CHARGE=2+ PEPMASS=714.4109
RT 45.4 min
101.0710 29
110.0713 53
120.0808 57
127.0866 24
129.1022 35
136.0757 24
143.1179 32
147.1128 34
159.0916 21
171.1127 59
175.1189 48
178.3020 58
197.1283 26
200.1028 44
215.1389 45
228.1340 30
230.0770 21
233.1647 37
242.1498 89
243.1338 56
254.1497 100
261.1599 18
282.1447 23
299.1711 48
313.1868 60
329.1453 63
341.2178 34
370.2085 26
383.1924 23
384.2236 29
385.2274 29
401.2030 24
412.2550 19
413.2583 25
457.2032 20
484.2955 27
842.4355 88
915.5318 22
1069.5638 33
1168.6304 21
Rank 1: GTIEIVNDVQLVK 85% or GITEIVNDVQLVK 5%
Modified residues: none; Calculated mass: 1426.8031 Da; Precursor error: +2.9 ppm; Intensity explained: 24%; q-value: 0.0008; Taxon: Scylla paramamosain; Order not shown by the fragments: G1-E4, I5-D8, V9-Q10, L11-V12
Assignments for the leading candidate: b3-H2O 254.1497 | b8 842.4355 | y1-H2O 129.1022 | y1 147.1128 | b10 1069.5638 | Imm-Q 101.0710 | b4 401.2030 | b4-H2O 383.1924

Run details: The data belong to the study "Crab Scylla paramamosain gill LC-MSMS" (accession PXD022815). Species sampled: Scylla paramamosain. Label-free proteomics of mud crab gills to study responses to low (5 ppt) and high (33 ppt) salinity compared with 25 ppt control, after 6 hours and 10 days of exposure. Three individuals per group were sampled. The enzyme used for digestion was trypsin. The mass spectrometer used was Orbitrap Fusion Lumos, with HCD as the fragmentation method.